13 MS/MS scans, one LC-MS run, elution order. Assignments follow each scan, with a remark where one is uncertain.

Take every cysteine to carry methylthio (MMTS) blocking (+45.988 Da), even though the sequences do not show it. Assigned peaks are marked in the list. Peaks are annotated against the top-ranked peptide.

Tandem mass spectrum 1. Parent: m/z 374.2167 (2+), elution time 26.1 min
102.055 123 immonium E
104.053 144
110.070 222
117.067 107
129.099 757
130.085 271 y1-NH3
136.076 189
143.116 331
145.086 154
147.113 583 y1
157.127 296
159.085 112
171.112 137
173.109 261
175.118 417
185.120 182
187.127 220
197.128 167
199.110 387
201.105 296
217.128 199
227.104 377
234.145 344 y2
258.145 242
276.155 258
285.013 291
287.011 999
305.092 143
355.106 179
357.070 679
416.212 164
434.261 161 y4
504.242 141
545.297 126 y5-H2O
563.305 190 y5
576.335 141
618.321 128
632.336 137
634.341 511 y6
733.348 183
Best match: IAESLSK - 0.95

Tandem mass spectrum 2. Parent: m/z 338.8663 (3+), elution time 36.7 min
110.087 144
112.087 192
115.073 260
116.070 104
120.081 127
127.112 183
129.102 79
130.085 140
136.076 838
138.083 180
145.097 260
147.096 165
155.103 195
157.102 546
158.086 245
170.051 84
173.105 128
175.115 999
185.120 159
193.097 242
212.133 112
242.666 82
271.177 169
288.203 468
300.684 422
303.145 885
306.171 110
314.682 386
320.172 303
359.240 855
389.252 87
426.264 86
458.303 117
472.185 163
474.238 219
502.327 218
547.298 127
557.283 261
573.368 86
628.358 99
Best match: no reliable match

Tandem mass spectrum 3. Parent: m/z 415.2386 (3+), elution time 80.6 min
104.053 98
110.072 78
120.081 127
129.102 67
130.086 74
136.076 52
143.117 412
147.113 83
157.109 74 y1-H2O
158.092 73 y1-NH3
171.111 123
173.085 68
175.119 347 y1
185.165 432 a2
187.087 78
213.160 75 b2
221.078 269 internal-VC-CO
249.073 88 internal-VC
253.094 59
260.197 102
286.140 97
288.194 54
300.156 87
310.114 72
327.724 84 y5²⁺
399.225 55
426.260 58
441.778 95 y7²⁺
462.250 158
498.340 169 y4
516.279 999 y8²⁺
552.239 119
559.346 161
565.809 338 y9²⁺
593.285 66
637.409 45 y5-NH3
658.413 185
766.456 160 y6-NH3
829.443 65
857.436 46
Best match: LVCVERPILR - 0.98

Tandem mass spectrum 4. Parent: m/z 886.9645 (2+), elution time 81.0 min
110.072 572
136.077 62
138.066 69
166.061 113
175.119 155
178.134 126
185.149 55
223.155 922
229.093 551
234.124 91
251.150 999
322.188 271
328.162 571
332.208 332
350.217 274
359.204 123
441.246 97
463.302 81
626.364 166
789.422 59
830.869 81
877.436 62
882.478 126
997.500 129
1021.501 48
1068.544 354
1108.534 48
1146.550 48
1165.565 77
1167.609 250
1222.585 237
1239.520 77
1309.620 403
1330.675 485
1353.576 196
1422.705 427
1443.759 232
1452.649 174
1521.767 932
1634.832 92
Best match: none found

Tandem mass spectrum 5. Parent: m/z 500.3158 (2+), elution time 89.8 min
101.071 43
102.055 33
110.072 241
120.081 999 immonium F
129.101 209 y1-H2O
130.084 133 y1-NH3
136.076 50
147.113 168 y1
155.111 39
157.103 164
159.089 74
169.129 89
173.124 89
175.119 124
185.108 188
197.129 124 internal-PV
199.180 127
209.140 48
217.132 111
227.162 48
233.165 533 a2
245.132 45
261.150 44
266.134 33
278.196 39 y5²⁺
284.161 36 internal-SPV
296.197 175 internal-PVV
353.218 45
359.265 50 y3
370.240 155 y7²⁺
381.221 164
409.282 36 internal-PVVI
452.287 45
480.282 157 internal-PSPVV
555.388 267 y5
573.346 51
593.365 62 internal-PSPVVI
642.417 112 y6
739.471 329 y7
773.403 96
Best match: FLPSPVVIK - 0.85

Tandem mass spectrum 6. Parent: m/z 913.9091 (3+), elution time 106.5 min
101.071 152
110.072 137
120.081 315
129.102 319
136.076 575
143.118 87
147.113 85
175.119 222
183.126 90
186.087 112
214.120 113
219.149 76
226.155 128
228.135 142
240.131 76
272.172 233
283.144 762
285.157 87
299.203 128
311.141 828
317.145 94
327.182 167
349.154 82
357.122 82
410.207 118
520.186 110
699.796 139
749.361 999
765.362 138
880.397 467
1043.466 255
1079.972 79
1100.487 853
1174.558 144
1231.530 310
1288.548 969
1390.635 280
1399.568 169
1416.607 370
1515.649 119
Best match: no confident match

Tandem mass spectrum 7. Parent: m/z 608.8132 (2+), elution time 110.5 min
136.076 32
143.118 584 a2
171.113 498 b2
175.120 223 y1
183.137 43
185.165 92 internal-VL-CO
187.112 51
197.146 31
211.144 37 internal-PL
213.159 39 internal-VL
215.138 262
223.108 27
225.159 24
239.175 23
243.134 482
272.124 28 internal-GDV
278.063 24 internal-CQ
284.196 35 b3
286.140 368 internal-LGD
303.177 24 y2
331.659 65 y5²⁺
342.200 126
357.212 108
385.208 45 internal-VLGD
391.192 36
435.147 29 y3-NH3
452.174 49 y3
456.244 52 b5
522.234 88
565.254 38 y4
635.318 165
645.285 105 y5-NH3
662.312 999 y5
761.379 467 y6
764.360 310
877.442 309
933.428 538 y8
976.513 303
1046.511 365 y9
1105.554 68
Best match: AVLGDVPLCQR - 0.99

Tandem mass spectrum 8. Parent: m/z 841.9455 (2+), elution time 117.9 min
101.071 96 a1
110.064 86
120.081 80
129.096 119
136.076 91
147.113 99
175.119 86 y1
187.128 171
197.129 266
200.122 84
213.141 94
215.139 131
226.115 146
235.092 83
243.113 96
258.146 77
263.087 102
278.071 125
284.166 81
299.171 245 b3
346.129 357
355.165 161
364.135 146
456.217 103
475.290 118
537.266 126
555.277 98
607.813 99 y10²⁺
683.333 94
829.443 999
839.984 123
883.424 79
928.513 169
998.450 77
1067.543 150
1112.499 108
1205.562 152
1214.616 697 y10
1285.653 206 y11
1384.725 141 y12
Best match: QGIVAPGLTENELWR - 0.90

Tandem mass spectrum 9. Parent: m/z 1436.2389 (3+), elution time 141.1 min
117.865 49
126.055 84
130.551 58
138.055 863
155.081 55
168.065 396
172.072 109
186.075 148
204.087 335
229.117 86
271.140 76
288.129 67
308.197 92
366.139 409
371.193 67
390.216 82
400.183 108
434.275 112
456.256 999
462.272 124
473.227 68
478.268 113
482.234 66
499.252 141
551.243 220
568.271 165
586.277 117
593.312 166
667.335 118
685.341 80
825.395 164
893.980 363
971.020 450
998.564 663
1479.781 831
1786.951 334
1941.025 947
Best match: no peptide assigned

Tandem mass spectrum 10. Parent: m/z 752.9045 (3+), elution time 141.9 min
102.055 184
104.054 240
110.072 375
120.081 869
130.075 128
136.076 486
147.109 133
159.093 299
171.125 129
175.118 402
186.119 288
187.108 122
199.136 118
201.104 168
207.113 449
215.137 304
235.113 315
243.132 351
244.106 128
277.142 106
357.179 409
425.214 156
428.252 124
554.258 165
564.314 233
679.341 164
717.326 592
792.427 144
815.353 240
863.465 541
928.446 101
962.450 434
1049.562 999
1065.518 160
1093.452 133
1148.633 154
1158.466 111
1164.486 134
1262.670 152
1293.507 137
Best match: no confident match

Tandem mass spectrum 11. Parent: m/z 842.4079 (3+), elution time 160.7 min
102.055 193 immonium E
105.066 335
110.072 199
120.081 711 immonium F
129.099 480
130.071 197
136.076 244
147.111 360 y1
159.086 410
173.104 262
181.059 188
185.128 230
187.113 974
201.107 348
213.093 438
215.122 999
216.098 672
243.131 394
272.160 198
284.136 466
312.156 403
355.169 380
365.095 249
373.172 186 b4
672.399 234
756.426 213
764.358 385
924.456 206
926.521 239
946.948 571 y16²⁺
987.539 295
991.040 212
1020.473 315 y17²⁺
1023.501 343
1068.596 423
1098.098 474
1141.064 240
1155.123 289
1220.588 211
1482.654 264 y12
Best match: DVSALFPDVVNCMQTDNLELKK - 0.60

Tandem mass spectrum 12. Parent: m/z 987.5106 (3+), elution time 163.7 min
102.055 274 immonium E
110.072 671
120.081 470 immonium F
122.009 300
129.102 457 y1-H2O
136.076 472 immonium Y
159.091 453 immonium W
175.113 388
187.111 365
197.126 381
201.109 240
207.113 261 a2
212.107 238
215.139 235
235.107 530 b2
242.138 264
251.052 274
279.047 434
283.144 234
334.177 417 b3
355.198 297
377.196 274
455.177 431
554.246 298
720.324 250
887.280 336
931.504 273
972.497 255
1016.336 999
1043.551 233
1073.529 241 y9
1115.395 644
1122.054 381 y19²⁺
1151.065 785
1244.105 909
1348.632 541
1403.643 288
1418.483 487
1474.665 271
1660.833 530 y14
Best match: AYVITGIWNPNAPMFLVLNEETPKDK - 0.60

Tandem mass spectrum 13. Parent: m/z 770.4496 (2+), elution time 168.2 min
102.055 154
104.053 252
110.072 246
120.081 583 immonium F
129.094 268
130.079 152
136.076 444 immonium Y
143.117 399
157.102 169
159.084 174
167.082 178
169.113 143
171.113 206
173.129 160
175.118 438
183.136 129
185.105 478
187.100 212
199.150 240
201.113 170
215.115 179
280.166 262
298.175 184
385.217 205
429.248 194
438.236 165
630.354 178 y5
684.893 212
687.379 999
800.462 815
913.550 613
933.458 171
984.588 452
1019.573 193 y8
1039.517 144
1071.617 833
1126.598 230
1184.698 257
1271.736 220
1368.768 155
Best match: FLLFLYLQQLNK - 0.40

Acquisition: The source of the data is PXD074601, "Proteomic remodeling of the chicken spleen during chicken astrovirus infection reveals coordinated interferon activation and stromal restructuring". Sample origin: Gallus gallus. Digested with trypsin. Acquired on Q Exactive.